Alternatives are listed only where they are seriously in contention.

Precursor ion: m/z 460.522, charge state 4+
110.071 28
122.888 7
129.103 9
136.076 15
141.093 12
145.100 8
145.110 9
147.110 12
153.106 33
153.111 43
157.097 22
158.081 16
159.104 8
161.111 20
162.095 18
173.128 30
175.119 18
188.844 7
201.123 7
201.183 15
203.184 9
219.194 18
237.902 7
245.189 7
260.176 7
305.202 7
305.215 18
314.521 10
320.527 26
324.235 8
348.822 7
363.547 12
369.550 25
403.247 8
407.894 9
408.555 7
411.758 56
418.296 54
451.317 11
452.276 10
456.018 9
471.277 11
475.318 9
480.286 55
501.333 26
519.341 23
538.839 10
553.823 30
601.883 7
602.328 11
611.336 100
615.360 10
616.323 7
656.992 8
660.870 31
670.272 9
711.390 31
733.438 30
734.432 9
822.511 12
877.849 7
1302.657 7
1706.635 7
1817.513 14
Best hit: [iTRAQ8plex]-LTVDFHTNK[iTRAQ8plex]R
Assignment confidence: almost certain, 99%
Molecular formula: C68[13C]14H135N23[15N]2O22
Calculated monoisotopic mass: 1838.0624 Da
Cleavages seen: 7 of 9
Neutral mass: 1838.059 Da
Order not shown by the fragments: T7-K9
Annotated peaks: 110.071: imm(H) | 173.128: int TV-CO | 175.119: y1 | 201.123: int TV | 305.215: cleaved tag | 320.527: y5+++ | 369.550: y6+++ | 403.247: y4-NH3++ | 407.894: y7+++ | 411.758: y4++ | 418.296: b1 | 456.018: parent-H2O++++ | 471.277: y5-H2O++ | 480.286: y5++ | 501.333: b2-H2O | 519.341: b2 | 553.823: y6++ | 602.328: y7-H2O++ | 611.336: y7++ | 660.870: y8++ | 711.390: y9++ | 733.438: b4 | 734.432: b4 M+1 | 822.511: y4

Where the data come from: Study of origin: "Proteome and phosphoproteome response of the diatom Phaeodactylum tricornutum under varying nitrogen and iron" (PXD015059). Sample origin: Phaeodactylum tricornutum. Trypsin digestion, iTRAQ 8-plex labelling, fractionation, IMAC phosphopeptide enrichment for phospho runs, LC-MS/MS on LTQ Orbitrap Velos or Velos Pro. Recorded for this sample: material: cells; fraction: fraction 4. Data acquired on LTQ Orbitrap Velos.